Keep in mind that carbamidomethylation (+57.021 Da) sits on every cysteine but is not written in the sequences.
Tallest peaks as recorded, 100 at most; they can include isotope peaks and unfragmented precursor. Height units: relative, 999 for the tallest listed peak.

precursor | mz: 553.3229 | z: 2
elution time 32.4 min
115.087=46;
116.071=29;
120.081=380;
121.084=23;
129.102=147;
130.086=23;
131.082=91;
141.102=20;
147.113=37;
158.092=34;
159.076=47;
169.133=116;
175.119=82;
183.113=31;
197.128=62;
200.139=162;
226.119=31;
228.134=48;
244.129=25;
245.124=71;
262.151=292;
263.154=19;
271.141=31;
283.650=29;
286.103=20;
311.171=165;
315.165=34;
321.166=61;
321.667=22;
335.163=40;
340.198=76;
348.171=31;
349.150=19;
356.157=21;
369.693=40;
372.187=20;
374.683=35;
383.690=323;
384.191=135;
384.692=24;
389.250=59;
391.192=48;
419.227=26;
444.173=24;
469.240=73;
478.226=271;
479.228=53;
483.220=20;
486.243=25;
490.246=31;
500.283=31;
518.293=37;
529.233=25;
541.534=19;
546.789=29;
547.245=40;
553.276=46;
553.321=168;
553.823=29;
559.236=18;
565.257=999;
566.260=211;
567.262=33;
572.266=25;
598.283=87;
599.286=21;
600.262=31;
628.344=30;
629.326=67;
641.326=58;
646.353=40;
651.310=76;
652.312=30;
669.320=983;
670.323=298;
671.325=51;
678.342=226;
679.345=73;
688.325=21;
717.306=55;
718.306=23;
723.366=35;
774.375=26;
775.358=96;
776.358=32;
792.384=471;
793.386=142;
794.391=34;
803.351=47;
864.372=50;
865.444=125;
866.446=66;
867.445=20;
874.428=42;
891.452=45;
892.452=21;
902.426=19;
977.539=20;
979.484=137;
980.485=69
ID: KTGQGNIFIK
Estimated probability: 55%
Observed mass: 1104.631 Da
Ion assignments: {"120.08": "immonium F", "553.32": "parent++", "129.10": "y1-H2O", "147.11": "y1", "553.82": "parent++ M+1", "121.08": "immonium F M+1", "130.09": "y1-NH3", "977.54": "y9"}

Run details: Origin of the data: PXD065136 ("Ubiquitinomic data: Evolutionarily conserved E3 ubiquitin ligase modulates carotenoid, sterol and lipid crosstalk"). The biological material was derived from Phaffia rhodozyma. Sample details: strain: CBS 6938; genotype: wild type; material: cells; time: 12 h culture; extract: K-ε-GG ubiquitin remnant peptide enrichment. For digestion, trypsin was used. Instrument: Q Exactive HF-X; fragmentation: HCD.